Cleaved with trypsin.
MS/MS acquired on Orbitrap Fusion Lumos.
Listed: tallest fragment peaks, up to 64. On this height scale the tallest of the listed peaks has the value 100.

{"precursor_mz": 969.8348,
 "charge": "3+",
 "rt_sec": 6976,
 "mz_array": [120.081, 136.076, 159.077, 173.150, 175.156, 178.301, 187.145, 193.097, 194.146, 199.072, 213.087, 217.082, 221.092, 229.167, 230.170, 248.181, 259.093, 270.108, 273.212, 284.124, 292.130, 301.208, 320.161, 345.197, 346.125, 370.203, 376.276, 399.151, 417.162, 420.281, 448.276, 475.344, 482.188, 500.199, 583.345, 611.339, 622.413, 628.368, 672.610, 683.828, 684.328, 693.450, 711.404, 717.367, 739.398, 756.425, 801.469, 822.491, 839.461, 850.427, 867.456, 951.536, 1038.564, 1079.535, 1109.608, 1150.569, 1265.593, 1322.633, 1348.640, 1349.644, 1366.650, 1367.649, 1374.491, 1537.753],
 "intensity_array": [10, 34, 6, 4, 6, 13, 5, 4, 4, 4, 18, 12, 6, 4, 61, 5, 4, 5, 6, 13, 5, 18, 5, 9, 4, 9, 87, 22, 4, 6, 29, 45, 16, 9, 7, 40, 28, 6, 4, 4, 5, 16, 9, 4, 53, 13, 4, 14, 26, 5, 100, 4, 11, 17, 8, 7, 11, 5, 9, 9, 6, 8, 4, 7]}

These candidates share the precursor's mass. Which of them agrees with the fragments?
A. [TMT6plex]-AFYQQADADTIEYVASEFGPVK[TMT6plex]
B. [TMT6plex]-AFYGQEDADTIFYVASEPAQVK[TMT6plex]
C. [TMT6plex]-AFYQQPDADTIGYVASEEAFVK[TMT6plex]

The answer is C. Match counts for b and y ions: 7 for A, 5 for B and 17 for C.

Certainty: confident
Fragment ions: 120.081 [imm. F], 136.076 [imm. Y], 159.077 [internal AS], 193.097 [internal GY-CO], 199.072 [internal DT-H2O], 213.087 [internal PD], 217.082 [internal DT], 221.092 [internal GY], 230.170 [intact tag], 259.093 [internal EE], 273.212 [a1], 284.124 [internal PDA], 292.130 [internal YQ], 301.208 [b1], 320.161 [internal GYV], 346.125 [internal SEE], 376.276 [y1], 399.151 [internal PDAD], 417.162 [internal ASEE], 420.281 [a2], 448.276 [b2], 475.344 [y2], 500.199 [internal PDADT], 583.345 [a3], 611.339 [b3], 622.413 [y3], 693.450 [y4], 711.404 [a4], 739.398 [b4], 822.491 [y5], 839.461 [a5], 850.427 [b5-NH3], 867.456 [b5], 951.536 [y6], 1038.564 [y7], 1079.535 [b7], 1109.608 [y8], 1150.569 [b8], 1265.593 [b9], 1348.640 [b10-H2O], 1349.644 [b10-H2O iso1], 1366.650 [b10], 1367.649 [b10 iso1]